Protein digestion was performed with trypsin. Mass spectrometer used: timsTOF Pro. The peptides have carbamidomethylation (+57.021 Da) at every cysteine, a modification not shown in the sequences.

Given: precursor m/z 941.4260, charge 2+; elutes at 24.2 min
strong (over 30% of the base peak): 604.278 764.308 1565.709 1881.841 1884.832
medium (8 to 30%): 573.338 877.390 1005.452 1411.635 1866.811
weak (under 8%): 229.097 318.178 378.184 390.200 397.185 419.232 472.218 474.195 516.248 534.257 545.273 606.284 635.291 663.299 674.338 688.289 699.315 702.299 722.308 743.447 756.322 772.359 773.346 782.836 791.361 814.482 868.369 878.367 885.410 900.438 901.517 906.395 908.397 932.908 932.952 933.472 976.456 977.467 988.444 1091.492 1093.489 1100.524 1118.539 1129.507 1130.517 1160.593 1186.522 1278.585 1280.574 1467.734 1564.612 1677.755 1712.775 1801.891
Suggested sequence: GFITDEQDVICPECAK
Est. probability: 99%
Mods: only the fixed ones | Elemental formula: C79H124N20O29S2 | Calculated monoisotopic mass: 1880.8285 Da | Precursor error: +4.8 ppm | Explained intensity: 40% | Cleavages seen: 11 of 15 | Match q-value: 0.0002 | Residues whose order the peaks leave open: G1-F2, P12-E13, C14-K16
Ions assigned: 378.184 -> y3; 604.278 -> y5; 764.308 -> y6; 877.390 -> y7; 976.456 -> y8; 1091.492 -> y9; 782.836 -> y13^2; 1677.755 -> y14; 318.178 -> b3; 419.232 -> b4; 534.257 -> b5; 663.299 -> b6; 791.361 -> b7; 906.395 -> b8; 1005.452 -> b9; 1118.539 -> b10; 1278.585 -> b11; 516.248 -> b5-18; 773.346 -> b7-18; 988.444 -> b9-17; 1100.524 -> b10-18; 932.908 -> parent-17^2; 1881.841 -> parent; 977.467 -> y8 isotope